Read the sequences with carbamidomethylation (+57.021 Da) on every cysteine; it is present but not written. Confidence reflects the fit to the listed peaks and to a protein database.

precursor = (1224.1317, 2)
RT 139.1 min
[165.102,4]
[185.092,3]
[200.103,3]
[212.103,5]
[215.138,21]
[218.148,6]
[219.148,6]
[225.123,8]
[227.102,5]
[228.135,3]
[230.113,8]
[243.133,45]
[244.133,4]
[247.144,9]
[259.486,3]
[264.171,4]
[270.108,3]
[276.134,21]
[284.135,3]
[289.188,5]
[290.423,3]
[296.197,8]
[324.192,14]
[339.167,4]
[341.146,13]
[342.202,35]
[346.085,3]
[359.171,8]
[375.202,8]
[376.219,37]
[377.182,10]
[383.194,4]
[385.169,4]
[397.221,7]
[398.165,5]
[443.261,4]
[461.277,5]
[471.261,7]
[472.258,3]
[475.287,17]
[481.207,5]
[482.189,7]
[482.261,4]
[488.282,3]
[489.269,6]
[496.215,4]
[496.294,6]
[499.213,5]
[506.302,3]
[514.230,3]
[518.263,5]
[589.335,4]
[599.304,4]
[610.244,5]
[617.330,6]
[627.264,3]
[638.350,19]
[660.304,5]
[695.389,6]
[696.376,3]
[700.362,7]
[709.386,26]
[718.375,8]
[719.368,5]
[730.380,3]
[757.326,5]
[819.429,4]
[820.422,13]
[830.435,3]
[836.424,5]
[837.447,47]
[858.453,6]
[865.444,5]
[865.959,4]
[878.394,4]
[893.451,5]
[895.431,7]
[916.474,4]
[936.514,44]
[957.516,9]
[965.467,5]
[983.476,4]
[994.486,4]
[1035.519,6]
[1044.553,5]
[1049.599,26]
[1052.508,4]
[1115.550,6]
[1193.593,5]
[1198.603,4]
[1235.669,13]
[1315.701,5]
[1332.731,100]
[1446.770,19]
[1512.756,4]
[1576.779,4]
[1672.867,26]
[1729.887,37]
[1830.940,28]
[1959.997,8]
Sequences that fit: {"ELVFQTGPENPWLVQAYVSAAK": "99%"}
Formula: C114H171N27O33
Precursor error: -1.8 ppm
Share of listed intensity explained: 77%
Protein: Endoplasmic reticulum metallopeptidase 1 (ERMP1, Q7Z2K6)
Observed mass: 2446.249 Da
Order not shown by the fragments: E1-L2, P8-E9, A21-K22
Annotated peaks: 200.103 -> internal QA, 212.103 -> internal NP, 215.138 -> a2, 218.148 -> y2, 219.148 -> internal VF-CO, 225.123 -> b2-H2O, 227.102 -> internal PE, 228.135 -> internal VQ, 230.113 -> internal QT, 243.133 -> b2, 247.144 -> internal VF, 276.134 -> internal FQ, 289.188 -> y3, 324.192 -> b3-H2O, 341.146 -> internal PEN, 342.202 -> b3, 359.171 -> internal FQT-H2O, 375.202 -> internal VFQ, 376.219 -> y4, 377.182 -> internal FQT, 385.169 -> internal TGPE, 397.221 -> internal PWL, 398.165 -> internal GPEN, 461.277 -> a4, 471.261 -> b4-H2O, 475.287 -> y5, 489.269 -> b4, 496.294 -> internal PWLV, 589.335 -> a5, 617.330 -> b5, 638.350 -> y6, 695.389 -> internal PWLVQA, 700.362 -> b6-H2O, 709.386 -> y7, 718.375 -> b6, 819.429 -> y8-H2O, 820.422 -> y8-NH3, 837.447 -> y8, 865.444 -> y16++, 936.514 -> y9, 983.476 -> b9-H2O, 1049.599 -> y10, 1235.669 -> y11, 1315.701 -> y12-NH3, 1332.731 -> y12, 1446.770 -> y13, 1672.867 -> y15, 1729.887 -> y16, 1830.940 -> y17

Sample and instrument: The sample was obtained from Homo sapiens. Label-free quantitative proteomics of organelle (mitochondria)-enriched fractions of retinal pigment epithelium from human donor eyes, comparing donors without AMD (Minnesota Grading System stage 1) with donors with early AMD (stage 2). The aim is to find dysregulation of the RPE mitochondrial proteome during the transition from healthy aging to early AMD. Sample conditions: material: retinal pigment epithelium, organelle-enriched fraction; clinical group: no AMD (Minnesota Grading System stage 1). Proteolysis was carried out with trypsin. What were the spectra measured on? Orbitrap Fusion Lumos.